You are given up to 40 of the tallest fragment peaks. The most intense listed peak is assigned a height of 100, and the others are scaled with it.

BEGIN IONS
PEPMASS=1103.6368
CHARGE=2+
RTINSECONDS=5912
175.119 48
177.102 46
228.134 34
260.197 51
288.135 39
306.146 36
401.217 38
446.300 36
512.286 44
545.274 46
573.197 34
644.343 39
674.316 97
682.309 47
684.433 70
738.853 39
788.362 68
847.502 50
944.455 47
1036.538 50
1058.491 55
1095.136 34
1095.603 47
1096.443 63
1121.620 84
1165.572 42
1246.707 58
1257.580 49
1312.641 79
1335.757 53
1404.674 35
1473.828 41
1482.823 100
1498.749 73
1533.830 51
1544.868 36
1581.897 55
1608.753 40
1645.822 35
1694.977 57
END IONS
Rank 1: LNGQVLVFTLPLTDQVSVIK with a sodium ion in place of a proton (+21.982 Da) (unlocalised) (confidence 0.40)
Observed mass: 2205.259 Da
Assigned peaks: 228.134: b2, 260.197: y2, 446.300: y4, 512.286: b5, 1121.620: y10, 1335.757: y12, 1482.823: y13, 1533.830: b14, 1581.897: y14, 1694.977: y15

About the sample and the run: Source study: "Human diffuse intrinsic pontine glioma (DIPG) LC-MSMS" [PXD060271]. Organism: Homo sapiens. The digestion used trypsin. MS/MS on Q Exactive HF, fragmentation by HCD.